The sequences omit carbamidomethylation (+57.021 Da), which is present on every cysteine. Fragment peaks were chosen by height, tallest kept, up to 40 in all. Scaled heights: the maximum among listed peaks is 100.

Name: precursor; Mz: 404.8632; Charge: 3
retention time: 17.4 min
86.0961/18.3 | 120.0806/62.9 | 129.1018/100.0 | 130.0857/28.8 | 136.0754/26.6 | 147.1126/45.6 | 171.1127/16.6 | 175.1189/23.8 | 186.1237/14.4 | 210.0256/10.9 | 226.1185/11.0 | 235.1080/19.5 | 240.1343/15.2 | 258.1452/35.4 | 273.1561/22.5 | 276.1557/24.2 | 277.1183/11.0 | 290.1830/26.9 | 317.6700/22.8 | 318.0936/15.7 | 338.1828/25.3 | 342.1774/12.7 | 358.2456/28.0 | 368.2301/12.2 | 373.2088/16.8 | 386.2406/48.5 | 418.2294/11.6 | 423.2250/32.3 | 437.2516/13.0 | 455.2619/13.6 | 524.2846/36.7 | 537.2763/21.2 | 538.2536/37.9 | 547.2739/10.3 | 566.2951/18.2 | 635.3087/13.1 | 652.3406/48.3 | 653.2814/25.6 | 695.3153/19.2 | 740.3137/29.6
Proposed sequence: KGSISSN(+0.98)DFEK
Probability correct: 99%
PTMs: deamidation on N7 | Error: +0.6 ppm | Cleavages seen: 9 of 10 | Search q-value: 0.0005 | Precursor neutral mass: 1211.568 Da | Residues whose order the peaks leave open: K1-G2
Matched peaks:
86.0961/18.3 "immonium L/I" | 120.0806/62.9 "immonium F" | 129.1018/100.0 "y1-H2O" | 130.0857/28.8 "y1-NH3" | 136.0754/26.6 "unassigned" | 147.1126/45.6 "y1" | 171.1127/16.6 "unassigned" | 175.1189/23.8 "unassigned" | 186.1237/14.4 "b2" | 210.0256/10.9 "unassigned" | 226.1185/11.0 "unassigned" | 235.1080/19.5 "unassigned" | 240.1343/15.2 "unassigned" | 258.1452/35.4 "y2-H2O" | 273.1561/22.5 "b3" | 276.1557/24.2 "y2" | 277.1183/11.0 "int. FE" | 290.1830/26.9 "unassigned" | 317.6700/22.8 "unassigned" | 318.0936/15.7 "int. SN(+0.98)D" | 338.1828/25.3 "unassigned" | 342.1774/12.7 "unassigned" | 358.2456/28.0 "a4" | 368.2301/12.2 "b4-H2O" | 373.2088/16.8 "unassigned" | 386.2406/48.5 "b4" | 418.2294/11.6 "unassigned" | 423.2250/32.3 "y3" | 437.2516/13.0 "unassigned" | 455.2619/13.6 "b5-H2O" | 524.2846/36.7 "unassigned" | 537.2763/21.2 "unassigned" | 538.2536/37.9 "y4" | 547.2739/10.3 "unassigned" | 566.2951/18.2 "unassigned" | 635.3087/13.1 "unassigned" | 652.3406/48.3 "unassigned" | 653.2814/25.6 "y5" | 695.3153/19.2 "unassigned" | 740.3137/29.6 "y6"

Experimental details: The sample under study is from Lathyrus oleraceus. Experimental condition: material: chloroplast membrane fraction; extract: sucrose gradient membrane fraction, in-gel tryptic digest. Protease for the digest: trypsin. Instrument | Orbitrap Eclipse.